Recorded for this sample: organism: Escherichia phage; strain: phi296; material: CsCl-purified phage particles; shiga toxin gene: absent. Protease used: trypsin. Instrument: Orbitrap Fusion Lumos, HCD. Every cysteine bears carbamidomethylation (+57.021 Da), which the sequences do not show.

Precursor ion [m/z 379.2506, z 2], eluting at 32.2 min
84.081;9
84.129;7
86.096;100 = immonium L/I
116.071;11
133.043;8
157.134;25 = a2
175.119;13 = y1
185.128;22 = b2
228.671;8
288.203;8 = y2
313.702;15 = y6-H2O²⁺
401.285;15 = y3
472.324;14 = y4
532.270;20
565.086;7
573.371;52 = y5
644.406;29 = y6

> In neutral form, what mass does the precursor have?
The expression (m/z − 1.00728) × 2 evaluates to 756.487 Da.

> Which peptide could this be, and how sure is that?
{"LATAILR": "99%"}